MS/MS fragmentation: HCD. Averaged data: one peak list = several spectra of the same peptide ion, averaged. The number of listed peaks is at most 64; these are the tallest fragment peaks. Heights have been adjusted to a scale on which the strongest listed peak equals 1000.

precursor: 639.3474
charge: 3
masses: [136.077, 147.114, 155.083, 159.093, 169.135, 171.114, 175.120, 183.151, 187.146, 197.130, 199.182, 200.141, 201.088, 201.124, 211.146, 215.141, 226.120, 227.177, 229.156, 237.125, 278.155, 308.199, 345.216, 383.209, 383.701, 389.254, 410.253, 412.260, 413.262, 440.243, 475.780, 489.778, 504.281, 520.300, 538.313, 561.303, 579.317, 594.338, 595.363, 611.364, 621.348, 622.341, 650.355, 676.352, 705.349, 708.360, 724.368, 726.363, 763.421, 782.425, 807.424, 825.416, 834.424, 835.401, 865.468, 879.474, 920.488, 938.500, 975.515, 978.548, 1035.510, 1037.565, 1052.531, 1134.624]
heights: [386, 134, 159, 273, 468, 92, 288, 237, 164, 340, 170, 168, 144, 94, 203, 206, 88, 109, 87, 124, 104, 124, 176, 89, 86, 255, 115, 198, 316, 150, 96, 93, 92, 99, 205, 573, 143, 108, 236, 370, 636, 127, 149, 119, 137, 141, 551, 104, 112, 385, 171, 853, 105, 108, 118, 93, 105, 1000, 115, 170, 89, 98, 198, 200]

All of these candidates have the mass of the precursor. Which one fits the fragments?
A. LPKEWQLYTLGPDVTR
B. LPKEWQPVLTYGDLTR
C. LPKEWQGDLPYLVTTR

Final answer: B, LPKEWQPVLTYGDLTR.

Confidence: confident
Annotated peaks:
136.077: imm Y
159.093: imm W
169.135: int PV-28
175.120: y1
183.151: a2
187.146: int LT-28
197.130: int PV
211.146: b2
215.141: int LT
226.120: int QP
389.254: y3
440.243: b7(2+)
489.778: b8(2+)
504.281: y4
561.303: y5
724.368: y6
782.425: b6
825.416: y7
879.474: b7
920.488: y8-18
938.500: y8
978.548: b8
1037.565: y9
1134.624: y10